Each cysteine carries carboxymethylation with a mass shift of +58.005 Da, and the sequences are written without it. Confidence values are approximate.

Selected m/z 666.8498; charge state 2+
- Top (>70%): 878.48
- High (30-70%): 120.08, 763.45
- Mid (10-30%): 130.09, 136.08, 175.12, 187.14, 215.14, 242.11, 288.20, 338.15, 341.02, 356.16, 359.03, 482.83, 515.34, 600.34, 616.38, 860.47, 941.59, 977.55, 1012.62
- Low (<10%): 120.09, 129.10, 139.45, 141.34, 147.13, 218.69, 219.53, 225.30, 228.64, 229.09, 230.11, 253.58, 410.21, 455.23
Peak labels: imm. F at 120.08, y1 at 175.12, internal-NN at 229.09, b2 at 242.11, y2 at 288.20, b3-H2O at 338.15, b3 at 356.16, b4 at 455.23, y4 at 515.34, y5 at 616.38, y6 at 763.45, y7-H2O at 860.47, y7 at 878.48, y8 at 977.55
Rank 1: [+27.9949]-VNNVDFTNIIR (0.90)
PTMs: formylation on the N-terminus | Molecular formula: C58H93N17O19 | Calculated mass: 1331.6834 Da | Intensity explained: 59% | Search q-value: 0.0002 | Source protein: Tight junction protein 1 (TJP1, Q07157) | Location: 470-480 | Species: Homo sapiens | Measured neutral mass: 1331.685 Da | Order not fixed by the main ion series: V1-N2, N8-I9

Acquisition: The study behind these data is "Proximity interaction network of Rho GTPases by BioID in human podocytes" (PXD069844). The sample was sourced from Homo sapiens. Sample details: material: immortalized podocytes, streptavidin pulldown; treatment: BioID bait Cdc42; genotype: wild type. The peptides result from digestion with trypsin. Run on Orbitrap Fusion.